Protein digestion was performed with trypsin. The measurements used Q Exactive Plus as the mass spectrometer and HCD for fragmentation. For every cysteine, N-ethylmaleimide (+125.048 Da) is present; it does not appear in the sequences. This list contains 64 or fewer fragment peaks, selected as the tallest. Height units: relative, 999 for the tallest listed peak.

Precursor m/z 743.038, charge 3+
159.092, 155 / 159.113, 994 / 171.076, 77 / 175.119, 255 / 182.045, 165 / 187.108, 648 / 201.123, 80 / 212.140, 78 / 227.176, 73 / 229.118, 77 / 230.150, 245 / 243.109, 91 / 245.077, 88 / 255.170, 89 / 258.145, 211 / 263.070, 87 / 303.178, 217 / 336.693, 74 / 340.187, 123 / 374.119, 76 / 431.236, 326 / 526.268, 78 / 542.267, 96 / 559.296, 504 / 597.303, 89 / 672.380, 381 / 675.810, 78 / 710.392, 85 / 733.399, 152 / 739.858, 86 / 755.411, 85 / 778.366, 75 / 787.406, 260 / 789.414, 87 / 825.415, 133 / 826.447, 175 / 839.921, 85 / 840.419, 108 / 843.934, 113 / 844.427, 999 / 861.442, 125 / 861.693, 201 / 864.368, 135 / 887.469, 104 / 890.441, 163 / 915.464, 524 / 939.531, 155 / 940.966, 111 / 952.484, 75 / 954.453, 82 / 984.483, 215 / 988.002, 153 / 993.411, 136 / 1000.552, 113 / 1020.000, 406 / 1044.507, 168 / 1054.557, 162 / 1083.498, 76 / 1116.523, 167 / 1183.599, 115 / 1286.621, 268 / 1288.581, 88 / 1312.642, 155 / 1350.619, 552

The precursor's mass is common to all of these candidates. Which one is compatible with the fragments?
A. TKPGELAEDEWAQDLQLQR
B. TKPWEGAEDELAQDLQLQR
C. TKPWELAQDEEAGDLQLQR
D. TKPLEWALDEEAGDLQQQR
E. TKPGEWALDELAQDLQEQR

TKPLEWALDEEAGDLQQQR, option D. Matched b and y ions stand at 3 for A, 3 for B, 5 for C, 19 for D and 3 for E.

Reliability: 0.99
Peak labels:
m/z 844.427: y(7)
m/z 915.464: y(8)
m/z 559.296: y(4)
m/z 672.380: y(5)
m/z 431.236: y(3)
m/z 787.406: y(6)
m/z 175.119: y(1)
m/z 230.150: b(2)
m/z 303.178: y(2)
m/z 826.447: b(7)
m/z 1044.507: y(9)
m/z 1054.557: b(9)
m/z 939.531: b(8)
m/z 159.092: immonium W
m/z 1312.642: b(11)
m/z 340.187: internal-PLE
m/z 1183.599: b(10)
m/z 542.267: y(4)-NH3
m/z 597.303: internal-PLEWA
m/z 1288.581: y(11)
m/z 245.077: internal-DE
m/z 710.392: internal-PLEWAL
m/z 755.411: b(6)
m/z 954.453: b(17)-NH3^2+
m/z 201.123: internal-LD-CO
m/z 212.140: b(2)-H2O
m/z 526.268: internal-PLEW
m/z 229.118: internal-LD
m/z 374.119: internal-DEE
m/z 778.366: b(14)^2+
m/z 336.693: y(5)^2+